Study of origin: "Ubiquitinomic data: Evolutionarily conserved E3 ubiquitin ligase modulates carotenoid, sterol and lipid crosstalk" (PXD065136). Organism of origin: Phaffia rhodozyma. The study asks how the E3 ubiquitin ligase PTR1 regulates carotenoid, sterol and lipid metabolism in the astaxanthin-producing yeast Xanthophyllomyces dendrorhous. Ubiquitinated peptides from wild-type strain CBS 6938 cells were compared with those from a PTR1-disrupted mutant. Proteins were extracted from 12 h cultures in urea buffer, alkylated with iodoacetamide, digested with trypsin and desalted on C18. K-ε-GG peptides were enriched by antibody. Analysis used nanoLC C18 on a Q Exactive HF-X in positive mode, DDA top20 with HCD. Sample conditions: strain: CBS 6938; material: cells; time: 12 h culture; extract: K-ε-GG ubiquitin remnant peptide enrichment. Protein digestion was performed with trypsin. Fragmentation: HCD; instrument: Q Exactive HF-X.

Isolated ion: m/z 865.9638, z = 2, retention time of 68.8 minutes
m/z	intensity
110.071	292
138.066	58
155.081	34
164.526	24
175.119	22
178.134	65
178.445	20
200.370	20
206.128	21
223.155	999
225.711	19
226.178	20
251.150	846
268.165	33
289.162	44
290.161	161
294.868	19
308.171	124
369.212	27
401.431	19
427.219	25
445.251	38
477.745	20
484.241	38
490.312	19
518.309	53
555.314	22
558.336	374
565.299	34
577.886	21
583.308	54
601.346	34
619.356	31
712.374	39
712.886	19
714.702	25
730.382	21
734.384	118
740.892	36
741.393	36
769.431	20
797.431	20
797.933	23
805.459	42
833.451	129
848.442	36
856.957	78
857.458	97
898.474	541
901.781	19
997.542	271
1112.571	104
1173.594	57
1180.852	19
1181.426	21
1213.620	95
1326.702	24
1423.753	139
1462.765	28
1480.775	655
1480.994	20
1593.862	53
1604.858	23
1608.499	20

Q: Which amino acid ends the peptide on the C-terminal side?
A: Arginine, R.

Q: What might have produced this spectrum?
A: HIGPLTDVPAGDIGVGGR
Probability: 0.99

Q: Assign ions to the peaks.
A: 223.16 = a2; 251.15 = b2; 1480.78 = y16; 898.47 = y10; 558.34 = y6; 110.07 = immonium H; 997.54 = y11; 290.16 = b3-H2O; 1423.75 = y15; 833.45 = b8; 308.17 = b3; 734.38 = b7; 1112.57 = y12; 857.46 = prec-H2O 2+ iso1; 1213.62 = y13; 856.96 = prec-H2O 2+; 1173.59 = b12; 518.31 = b5; 1593.86 = y17; 289.16 = y3; 805.46 = a8; 712.37 = y15 2+; 445.25 = y5; 741.39 = b16-H2O 2+; 740.89 = y16 2+; 155.08 = int GP; 601.35 = b6-H2O; 268.17 = int IGP; 619.36 = b6; 1462.77 = y16-H2O; 369.21 = int GPLT; 427.22 = int PLTD; 1326.70 = y14; 797.93 = y17 2+ iso1; 175.12 = y1; 730.38 = y8; 797.43 = y17 2+; 490.31 = a5; 712.89 = b15-H2O 2+

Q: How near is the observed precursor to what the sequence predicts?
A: The calculated m/z comes out at 865.9628, for an error of +1.1 ppm.